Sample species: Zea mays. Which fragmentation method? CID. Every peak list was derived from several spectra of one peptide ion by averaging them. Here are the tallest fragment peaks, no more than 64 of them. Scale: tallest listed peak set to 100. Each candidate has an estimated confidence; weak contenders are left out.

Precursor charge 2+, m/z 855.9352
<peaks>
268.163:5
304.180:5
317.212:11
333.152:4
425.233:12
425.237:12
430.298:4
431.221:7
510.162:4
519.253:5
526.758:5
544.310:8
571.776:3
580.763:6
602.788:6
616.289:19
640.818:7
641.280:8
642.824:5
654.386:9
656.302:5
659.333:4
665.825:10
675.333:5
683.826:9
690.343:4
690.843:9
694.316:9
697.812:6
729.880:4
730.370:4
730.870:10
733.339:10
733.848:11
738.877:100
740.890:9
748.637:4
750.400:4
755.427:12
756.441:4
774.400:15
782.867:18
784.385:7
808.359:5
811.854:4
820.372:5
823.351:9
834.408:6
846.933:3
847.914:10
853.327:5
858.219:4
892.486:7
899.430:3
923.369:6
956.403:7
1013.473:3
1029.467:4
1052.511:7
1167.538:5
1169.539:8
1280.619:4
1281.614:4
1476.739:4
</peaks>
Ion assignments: y3 = 317.21, y4 = 430.30, y6 = 654.39, y7 = 755.43, y8 = 892.49, y9 = 1052.51, y9^2 = 526.76, y10 = 1167.54, y11 = 1280.62, y11^2 = 640.82, y12^2 = 690.34, y13 = 1476.74, y13^2 = 738.88, y14^2 = 774.40, b4 = 431.22, b5 = 544.31, b6 = 659.33, b8 = 956.40, b11^2 = 641.28, b12^2 = 697.81, b13^2 = 733.34, b14^2 = 782.87, y13-H2O^2 = 729.88, y13-NH3^2 = 730.37, precursor-H2O^2 = 846.93, int. APV = 268.16, int. PVLD = 425.23, b13^2 M+1 = 733.85, y7 M+1 = 756.44, y11 M+1 = 1281.61
Best candidate: YAPVLDC(+57.02)HTSHIAVK
Est. probability: 99%
Monoisotopic mass: 1709.8559 Da | Share of listed intensity explained: 58% | Bond coverage: 13 of 14 | Residues whose order the peaks leave open: S10-H11